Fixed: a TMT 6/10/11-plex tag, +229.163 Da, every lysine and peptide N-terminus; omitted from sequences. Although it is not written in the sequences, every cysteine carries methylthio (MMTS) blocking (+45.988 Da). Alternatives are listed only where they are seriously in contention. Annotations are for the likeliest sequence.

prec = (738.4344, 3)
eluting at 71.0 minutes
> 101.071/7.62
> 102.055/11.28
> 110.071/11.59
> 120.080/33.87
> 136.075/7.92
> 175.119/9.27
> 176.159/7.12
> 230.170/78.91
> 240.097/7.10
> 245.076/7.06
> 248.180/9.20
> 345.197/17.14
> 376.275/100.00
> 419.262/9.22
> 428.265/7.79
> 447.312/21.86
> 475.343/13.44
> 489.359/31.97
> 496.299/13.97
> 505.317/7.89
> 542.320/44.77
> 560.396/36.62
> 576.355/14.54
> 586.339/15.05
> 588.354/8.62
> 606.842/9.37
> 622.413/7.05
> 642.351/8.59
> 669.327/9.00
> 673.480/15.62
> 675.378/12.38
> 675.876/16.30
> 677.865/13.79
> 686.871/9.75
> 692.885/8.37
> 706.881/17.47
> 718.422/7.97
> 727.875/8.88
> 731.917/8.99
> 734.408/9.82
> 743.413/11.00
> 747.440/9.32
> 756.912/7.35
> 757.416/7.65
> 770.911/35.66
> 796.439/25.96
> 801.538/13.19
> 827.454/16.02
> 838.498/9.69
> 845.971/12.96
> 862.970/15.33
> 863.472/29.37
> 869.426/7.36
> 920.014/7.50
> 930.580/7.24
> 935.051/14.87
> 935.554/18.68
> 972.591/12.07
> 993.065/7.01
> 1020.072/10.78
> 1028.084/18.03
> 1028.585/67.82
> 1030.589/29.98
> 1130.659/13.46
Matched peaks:
y1: 376.275
y2: 489.359
y3: 560.396
y4: 673.480
y5: 801.538
y6: 930.580
y8: 1130.659
y14^2+: 935.051
b1: 345.197
b3: 586.339
b5^2+: 428.265
b7^2+: 542.320
b8^2+: 606.842
b10^2+: 706.881
b11^2+: 770.911
b12^2+: 827.454
b13^2+: 862.970
b5-NH3: 838.498
b5-H2O^2+: 419.262
immonium Q: 101.071
immonium E: 102.055
intact tag: 230.170
b13^2+ 13C: 863.472
y14^2+ 13C: 935.554
Peptide call: DLQLRLDEAEQLALK
Match probability: 0.99
Modifications: only the fixed ones; Chemical formula: C92[13C]8H171N23[15N]2O30; Cleavages seen: 11 of 14; Source protein: Myosin-2 (Myh2, G3UW82); Measured neutral mass: 2212.281 Da; Order taken from the database: L2-Q3, L4-R5, L6-D7

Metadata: Sampled organism(s): Mus musculus. Conditions of this sample: strain: C57BL/6J; material: quadriceps muscle; extract: TiO2 phosphopeptide enrichment (acetyl-lysine flow-through); sex: female; mixed groups: young, aged, aged + Corylin, pooled reference. Proteins were proteolysed with trypsin. What were the spectra measured on? Orbitrap Fusion Lumos.